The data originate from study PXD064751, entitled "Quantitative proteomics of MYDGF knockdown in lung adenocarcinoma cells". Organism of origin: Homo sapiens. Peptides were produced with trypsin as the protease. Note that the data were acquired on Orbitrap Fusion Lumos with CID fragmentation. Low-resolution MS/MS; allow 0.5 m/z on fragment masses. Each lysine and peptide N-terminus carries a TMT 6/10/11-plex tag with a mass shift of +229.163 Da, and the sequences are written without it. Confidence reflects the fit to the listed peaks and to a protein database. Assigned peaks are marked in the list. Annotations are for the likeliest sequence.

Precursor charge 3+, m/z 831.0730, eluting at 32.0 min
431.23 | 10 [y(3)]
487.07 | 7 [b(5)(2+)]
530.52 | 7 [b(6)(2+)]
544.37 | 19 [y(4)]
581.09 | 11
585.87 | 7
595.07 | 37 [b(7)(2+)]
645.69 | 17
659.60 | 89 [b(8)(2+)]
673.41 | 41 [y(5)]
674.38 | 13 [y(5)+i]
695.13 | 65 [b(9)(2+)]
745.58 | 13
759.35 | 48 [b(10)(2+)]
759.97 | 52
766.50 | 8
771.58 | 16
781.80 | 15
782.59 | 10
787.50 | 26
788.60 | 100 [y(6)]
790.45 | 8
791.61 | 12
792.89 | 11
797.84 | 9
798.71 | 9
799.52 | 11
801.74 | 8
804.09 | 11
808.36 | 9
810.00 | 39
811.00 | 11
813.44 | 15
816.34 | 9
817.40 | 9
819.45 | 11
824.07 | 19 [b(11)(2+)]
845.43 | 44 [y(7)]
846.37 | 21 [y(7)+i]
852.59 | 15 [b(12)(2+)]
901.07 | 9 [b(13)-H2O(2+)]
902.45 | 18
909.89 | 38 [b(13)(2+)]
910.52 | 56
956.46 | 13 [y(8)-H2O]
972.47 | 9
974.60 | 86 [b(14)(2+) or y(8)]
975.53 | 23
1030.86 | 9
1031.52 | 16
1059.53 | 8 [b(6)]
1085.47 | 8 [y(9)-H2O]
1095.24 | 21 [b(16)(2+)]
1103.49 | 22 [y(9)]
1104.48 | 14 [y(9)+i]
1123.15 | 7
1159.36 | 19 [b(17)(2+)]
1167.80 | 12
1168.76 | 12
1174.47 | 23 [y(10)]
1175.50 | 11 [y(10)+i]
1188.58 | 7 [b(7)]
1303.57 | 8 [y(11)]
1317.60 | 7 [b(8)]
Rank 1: RYYFLSEEAEEGDELQQR [99%]
Modified residues: only the fixed ones
Theoretical neutral mass: 2490.1866 Da
Mass error: +4.2 ppm
Organism: Homo sapiens
Stretches of unproven order: R1-L5